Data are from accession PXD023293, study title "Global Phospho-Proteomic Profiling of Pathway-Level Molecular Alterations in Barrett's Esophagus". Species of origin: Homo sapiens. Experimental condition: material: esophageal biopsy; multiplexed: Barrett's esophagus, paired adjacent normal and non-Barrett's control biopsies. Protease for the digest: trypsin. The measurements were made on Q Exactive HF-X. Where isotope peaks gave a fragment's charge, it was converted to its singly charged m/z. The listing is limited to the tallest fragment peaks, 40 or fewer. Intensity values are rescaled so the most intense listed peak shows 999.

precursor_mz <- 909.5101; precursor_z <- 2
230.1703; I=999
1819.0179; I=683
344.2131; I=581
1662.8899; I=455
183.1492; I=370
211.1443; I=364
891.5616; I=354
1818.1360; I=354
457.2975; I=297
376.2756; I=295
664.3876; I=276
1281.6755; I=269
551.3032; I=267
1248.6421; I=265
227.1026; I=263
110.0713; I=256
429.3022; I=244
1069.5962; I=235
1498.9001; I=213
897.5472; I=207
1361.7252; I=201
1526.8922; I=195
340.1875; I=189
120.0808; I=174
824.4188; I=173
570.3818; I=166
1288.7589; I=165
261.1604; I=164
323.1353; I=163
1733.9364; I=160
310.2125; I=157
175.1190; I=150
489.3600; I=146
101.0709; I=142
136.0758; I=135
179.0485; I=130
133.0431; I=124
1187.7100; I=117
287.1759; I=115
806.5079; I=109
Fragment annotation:
Imm-F: 120.08
Imm-C(cam): 133.04
y1: 179.05
whole tag: 230.17
internal EPI: 340.19
b1: 344.21
a2: 429.30
b2: 457.30
b3: 570.38
b9: 1187.71
y11: 1248.64
y12: 1361.73
a12: 1498.90
b12: 1526.89
Best hit: [TMT6plex]-NILGGTVFREPIIC[Carbamidomethyl] (0.80)
Measured neutral mass: 1817.006 Da